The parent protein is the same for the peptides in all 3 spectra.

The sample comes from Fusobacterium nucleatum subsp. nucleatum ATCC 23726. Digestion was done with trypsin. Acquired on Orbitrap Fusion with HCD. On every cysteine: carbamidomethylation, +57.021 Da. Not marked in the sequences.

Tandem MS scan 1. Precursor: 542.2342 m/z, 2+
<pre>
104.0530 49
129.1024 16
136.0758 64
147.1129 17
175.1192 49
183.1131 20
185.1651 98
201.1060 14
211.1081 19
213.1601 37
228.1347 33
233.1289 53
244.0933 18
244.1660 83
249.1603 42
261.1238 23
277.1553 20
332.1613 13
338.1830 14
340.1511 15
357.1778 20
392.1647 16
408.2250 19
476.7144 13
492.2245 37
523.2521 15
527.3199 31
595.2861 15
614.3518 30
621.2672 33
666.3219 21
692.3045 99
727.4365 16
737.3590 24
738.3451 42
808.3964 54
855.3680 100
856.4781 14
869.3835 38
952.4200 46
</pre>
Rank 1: MPYAEAMDR
Certainty: 99%
Alternatives: none in contention
Marked peaks: 175.12 (y1 +R), 492.22 (y4 +AMD), 621.27 (y5 +E), 692.30 (y6 +A), 855.37 (y7 +Y), 952.42 (y8 +P), 476.71 (y8++), 392.16 (b3 +MPY), 201.11 (a2), 332.16 (internal PYA), 104.05 (M immonium), 136.08 (Y immonium)
Likely also present: VLMSQDNFK (2+), giving 147.11 (y1), 213.16 (b2), 408.23 (y3), 523.25 (y4), 738.35 (y6), 869.38 (y7)

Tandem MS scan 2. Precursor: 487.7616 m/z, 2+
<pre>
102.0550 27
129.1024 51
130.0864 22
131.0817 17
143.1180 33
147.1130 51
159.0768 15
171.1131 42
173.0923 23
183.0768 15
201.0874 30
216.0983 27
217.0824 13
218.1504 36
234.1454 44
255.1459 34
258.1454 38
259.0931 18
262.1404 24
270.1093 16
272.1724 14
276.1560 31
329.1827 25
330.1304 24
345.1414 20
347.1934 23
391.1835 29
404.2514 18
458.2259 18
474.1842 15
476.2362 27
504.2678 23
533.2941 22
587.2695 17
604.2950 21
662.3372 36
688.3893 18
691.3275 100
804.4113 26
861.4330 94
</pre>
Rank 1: LGLSQEEAK
Certainty: 99%
Alternatives: none in contention
Marked peaks: 147.11 (y1 +K), 218.15 (y2 +A), 347.19 (y3 +E), 476.24 (y4 +E), 604.30 (y5 +Q), 691.33 (y6 +S), 804.41 (y7 +L), 861.43 (y8 +G), 171.11 (b2 +LG), 129.10 (y1-H2O), 130.09 (y1-NH3), 329.18 (y3-H2O), 458.23 (y4-H2O), 587.27 (y5-NH3), 143.12 (a2), 173.09 (internal EA-CO), 183.08 (internal EA-H2O), 201.09 (internal EA), 216.10 (internal SQ), 258.15 (internal GLS), 259.09 (internal EE), 330.13 (internal EEA), 345.14 (internal SQE), 474.18 (internal SQEE), 102.06 (E immonium)

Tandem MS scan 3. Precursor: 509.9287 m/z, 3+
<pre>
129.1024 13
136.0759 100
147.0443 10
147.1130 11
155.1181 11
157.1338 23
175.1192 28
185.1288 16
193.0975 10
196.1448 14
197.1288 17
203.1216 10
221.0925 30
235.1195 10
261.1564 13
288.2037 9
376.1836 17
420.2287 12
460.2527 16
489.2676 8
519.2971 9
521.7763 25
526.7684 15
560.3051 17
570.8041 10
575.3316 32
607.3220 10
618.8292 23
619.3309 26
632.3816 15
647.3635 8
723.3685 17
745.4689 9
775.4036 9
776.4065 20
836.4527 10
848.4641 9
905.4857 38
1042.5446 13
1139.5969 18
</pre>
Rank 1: YGAPPHGGLAFGIDR
Certainty: 99%
Alternatives: none in contention
Marked peaks: 175.12 (y1 +R), 460.25 (y4 +GID), 607.32 (y5 +F), 848.46 (y8 +GLA), 905.49 (y9 +G), 1042.54 (y10 +H), 521.78 (y10++), 1139.60 (y11 +P), 618.83 (y12++ +P), 221.09 (b2 +YG), 193.10 (a2), 157.13 (internal LA-CO), 185.13 (internal LA), 235.12 (internal PH), 136.08 (Y immonium), 619.33 (y12++ isotope)

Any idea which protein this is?
Aspartate--tRNA ligase (aspS, Q8RGJ4).

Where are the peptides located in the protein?
MPYAEAMDR (277-285), LGLSQEEAK (508-516), YGAPPHGGLAFGIDR (528-542).

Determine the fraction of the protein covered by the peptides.
Covered: 33 of 592 residues = 6%.